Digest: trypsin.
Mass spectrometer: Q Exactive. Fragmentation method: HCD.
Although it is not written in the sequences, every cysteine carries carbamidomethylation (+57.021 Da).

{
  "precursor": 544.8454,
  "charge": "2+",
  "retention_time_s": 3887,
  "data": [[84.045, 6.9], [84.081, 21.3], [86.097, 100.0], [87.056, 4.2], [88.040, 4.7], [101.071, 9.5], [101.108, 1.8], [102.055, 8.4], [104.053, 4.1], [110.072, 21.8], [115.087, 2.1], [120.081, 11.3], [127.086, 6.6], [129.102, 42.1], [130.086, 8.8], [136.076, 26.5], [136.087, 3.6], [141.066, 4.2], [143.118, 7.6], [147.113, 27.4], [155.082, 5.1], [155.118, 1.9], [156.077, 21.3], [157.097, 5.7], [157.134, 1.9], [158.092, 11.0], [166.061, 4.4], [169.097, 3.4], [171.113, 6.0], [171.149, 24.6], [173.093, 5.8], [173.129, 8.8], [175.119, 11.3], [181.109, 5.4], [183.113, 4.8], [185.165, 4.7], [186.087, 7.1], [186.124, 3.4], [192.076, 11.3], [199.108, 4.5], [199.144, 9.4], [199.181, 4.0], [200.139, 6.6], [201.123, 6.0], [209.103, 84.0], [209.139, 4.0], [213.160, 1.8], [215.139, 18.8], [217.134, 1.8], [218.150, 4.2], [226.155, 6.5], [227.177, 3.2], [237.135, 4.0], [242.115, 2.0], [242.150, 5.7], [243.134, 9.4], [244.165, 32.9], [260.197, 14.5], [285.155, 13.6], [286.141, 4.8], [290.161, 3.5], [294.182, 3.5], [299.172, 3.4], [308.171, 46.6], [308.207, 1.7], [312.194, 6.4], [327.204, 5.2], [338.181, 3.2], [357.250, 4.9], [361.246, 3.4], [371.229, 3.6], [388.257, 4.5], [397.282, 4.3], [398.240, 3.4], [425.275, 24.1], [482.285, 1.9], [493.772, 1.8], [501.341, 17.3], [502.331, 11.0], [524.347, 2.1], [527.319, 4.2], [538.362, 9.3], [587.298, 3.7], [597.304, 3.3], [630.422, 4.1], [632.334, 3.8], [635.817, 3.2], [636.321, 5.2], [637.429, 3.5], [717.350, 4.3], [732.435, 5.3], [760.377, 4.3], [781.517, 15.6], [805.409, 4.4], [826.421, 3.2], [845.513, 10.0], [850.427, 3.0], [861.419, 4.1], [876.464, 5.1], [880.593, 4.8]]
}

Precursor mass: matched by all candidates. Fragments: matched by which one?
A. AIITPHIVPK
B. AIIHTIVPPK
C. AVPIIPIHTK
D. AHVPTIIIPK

(D)

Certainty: 0.98
What each peak is: Imm-K-NH3 = 84.081, Imm-L/I = 86.097, Imm-K = 101.108, Imm-H = 110.072, y1-H2O = 129.102, y1-NH3 = 130.086, y1 = 147.113, a2 = 181.109, b2 = 209.103, y2-H2O = 226.155, y2 = 244.165, b3-H2O = 290.161, internal-PTI-H2O = 294.182, b3 = 308.171, internal-PTI = 312.194, y3 = 357.250, internal-PTII = 425.275, internal-PTIII = 538.362, b7 = 732.435, y7 = 781.517, y8 = 880.593